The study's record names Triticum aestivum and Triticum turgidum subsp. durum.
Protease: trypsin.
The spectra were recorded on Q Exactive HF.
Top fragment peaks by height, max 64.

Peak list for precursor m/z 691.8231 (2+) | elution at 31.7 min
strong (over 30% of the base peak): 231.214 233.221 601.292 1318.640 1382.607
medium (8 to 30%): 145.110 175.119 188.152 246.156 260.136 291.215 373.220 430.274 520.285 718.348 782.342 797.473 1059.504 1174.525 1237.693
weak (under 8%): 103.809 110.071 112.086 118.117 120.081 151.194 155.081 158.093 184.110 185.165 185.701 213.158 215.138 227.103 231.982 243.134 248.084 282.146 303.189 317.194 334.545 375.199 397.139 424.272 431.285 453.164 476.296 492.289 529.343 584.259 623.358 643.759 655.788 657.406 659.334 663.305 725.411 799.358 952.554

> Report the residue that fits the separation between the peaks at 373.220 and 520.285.
The observed gap, 147.065, agrees with the residue mass of phenylalanine (F), 147.068.

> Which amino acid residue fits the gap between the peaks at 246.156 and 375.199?
Gap 129.043: glutamate (E), residue mass 129.043.

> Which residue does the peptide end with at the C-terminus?
Arginine (R).

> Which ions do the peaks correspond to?
175.12 -> y1, 246.16 -> y2, 375.20 -> y3, 601.29 -> y5, 260.14 -> b1, 373.22 -> b2, 520.29 -> b3, 782.34 -> b5, 158.09 -> y1-NH3, 799.36 -> y7-CH4SO, 1059.50 -> y9-CH4SO, 718.35 -> b5-CH4SO, 492.29 -> a3, 112.09 -> imm. R-NH3, 120.08 -> imm. F, 145.11 -> intact tag

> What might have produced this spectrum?
- [iTRAQ4plex]-DLFM[Oxidation]DPEEAR, 99%

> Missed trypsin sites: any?
None present.

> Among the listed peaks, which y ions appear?
y1, y2, y3 and y5.

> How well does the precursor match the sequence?
theoretical_mz=691.8226; error=+0.8 ppm.

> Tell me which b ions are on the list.
b1, b2, b3 and b5.